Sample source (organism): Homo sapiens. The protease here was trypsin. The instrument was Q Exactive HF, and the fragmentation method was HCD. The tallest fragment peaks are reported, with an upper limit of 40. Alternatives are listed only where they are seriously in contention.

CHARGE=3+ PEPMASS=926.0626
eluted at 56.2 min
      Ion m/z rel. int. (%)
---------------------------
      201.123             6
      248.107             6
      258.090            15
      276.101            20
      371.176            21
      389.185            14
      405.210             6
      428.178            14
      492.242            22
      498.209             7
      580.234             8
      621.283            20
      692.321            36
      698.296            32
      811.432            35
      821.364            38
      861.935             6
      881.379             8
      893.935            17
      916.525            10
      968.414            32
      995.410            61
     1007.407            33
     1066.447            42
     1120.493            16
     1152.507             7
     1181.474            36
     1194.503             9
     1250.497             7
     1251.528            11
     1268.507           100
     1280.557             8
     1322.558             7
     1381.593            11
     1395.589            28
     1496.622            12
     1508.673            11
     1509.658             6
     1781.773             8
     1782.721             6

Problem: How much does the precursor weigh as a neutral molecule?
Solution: By the relation M = (m/z − 1.00728) × 3, M is 2775.166 Da.

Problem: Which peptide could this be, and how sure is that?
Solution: C(pam)TLPEHESPSQDISDAC(pam)EAESTER
Confidence: confident

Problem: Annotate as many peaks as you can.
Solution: 405.210 [y3], 492.242 [y4], 621.283 [y5], 692.321 [y6], 821.364 [y7], 995.410 [y8], 498.209 [y8++], 1066.447 [y9], 1181.474 [y10], 1268.507 [y11], 1381.593 [y12], 1496.622 [y13], 1194.503 [y21++], 276.101 [b2], 389.185 [b3], 881.379 [b7], 968.414 [b8], 1152.507 [b10], 1280.557 [b11], 1395.589 [b12], 698.296 [b12++], 1508.673 [b13], 1781.773 [b16], 1250.497 [y11-H2O], 258.090 [b2-H2O], 371.176 [b3-H2O], 248.107 [a2], 201.123 [int. IS], 428.178 [int. PSQD], 580.234 [int. PEHES]

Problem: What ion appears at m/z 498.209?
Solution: The ion at m/z 498.209 is y8++, corresponding to the last 8 residues (CEAESTER), charge 2+.

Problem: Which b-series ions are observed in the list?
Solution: b2, b3, b7, b8, b10, b11, b12, b13 and b16.

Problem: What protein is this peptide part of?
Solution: Leucine-rich repeat flightless-interacting protein 1 (LRRFIP1, Q32MZ4), residues 726 to 749.

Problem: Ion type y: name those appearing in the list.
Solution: y3, y4, y5, y6, y7, y8, y9, y10, y11, y12, y13 and y21.